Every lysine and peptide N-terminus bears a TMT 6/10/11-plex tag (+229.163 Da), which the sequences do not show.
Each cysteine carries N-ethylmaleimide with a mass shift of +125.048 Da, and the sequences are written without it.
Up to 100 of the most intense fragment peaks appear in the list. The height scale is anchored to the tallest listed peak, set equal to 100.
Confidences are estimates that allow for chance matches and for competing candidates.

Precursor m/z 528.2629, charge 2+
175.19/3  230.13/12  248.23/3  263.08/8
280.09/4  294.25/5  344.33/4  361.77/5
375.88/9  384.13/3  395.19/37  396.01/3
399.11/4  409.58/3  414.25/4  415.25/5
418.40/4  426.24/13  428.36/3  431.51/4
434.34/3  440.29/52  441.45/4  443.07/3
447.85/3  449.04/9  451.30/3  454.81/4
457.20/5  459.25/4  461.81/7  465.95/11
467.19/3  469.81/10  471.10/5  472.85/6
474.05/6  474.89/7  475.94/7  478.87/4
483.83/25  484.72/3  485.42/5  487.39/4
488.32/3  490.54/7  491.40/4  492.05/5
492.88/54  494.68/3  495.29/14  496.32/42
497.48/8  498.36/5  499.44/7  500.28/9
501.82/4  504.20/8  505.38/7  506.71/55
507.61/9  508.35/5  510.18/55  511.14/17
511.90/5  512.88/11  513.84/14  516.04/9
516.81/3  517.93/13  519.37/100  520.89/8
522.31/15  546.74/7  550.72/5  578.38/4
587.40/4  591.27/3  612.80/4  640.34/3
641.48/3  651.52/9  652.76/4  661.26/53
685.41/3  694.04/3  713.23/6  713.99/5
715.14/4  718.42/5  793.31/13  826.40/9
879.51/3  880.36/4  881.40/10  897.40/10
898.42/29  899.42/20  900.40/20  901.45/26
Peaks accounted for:
- 175.19: y(1) +R
- 395.19: y(3) +GY
- 510.18: y(4) +D
- 344.33: b(1) +N
- 415.25: b(2) +A
- 661.26: b(4) +MD
- 718.42: b(5) +G
- 881.40: b(6) +Y
- 519.37: precursor-H2O^2+
- 396.01: y(3) M+1
- 511.14: y(4) M+1
Best hit: NAMDGYR
Estimated probability: 95%
Elemental formula: C41[13C]4H71N12[15N]O14S | Matched intensity: 27% | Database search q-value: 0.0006 | Protein's organism: Mus musculus | Neutral mass: 1054.511 Da

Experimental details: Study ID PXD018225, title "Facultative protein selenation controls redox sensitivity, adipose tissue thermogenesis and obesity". Material from Mus musculus was analysed. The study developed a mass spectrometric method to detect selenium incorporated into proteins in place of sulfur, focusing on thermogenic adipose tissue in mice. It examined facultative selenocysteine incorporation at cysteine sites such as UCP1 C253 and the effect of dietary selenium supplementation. The digestion used trypsin. Spectra were acquired by CID fragmentation; the instrument was LTQ Orbitrap Velos. Low-resolution MS/MS; allow 0.5 m/z on fragment masses.